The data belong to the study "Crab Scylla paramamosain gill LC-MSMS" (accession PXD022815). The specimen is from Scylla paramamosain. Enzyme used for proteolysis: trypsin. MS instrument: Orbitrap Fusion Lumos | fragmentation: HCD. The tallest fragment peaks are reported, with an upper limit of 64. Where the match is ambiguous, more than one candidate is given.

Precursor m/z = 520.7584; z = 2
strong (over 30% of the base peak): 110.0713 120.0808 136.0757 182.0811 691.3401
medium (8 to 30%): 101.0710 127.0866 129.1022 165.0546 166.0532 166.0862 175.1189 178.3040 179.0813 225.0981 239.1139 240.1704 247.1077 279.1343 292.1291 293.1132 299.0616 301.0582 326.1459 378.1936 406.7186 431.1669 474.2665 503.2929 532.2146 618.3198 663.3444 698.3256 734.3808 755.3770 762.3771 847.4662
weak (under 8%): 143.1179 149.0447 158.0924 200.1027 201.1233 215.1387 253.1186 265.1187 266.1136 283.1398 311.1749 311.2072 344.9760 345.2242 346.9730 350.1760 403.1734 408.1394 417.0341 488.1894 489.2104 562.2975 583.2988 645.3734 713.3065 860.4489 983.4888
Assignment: RYLEEAIM(+15.99) (confidence 0.95)
Modified residues: oxidation on M8; Theoretical neutral mass: 1039.5008 Da; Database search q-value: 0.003; Species: Scylla paramamosain; Measured neutral mass: 1039.502 Da; Order taken from the database: R1-E4
Matched peaks: imm(Y) (136.08), b5 (691.34), y1 (166.05), b6 (762.38), a6 (734.38), y2 (279.13), a5 (663.34), b4 (562.30), y3 (350.18), y2-CH4SO (215.14)